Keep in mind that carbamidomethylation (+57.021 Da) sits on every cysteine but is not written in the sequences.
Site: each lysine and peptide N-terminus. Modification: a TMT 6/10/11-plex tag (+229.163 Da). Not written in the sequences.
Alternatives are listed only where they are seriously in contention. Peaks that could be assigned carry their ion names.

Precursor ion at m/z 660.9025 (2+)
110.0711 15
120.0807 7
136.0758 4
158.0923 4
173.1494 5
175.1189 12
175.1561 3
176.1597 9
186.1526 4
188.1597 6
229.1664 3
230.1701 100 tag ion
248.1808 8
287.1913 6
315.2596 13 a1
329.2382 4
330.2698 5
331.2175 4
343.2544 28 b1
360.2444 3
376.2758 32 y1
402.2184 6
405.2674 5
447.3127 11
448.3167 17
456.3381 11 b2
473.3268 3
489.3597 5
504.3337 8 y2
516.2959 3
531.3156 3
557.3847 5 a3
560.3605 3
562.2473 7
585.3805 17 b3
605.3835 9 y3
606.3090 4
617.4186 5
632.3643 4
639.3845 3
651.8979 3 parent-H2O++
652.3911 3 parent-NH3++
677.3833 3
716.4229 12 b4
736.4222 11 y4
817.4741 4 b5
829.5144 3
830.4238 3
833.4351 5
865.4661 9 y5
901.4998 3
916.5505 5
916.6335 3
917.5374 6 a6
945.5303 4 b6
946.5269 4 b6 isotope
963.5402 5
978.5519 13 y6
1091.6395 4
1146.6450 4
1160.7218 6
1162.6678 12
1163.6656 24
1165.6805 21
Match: LLEMTQK
How sure: very strong, 99%
PTMs: only the fixed ones | Calculated mass: 1319.7889 Da | Explained intensity: 51% | Neutral mass: 1319.790 Da

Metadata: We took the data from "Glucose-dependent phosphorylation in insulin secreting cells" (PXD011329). Organism: Rattus norvegicus. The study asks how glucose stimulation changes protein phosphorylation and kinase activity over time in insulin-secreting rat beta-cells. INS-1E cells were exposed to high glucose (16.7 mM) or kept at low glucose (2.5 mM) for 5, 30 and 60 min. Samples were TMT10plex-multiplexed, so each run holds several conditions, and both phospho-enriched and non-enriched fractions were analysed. Sample conditions: strain: INS-1E; material: cell lysate; medium: Krebs-Ringer bicarbonate HEPES buffer; multiplexed conditions: high glucose 16.7 mM and low glucose 2.5 mM at 5, 30 and 60 min. Protein digestion was performed with trypsin. The peptides were measured on LTQ Orbitrap Elite.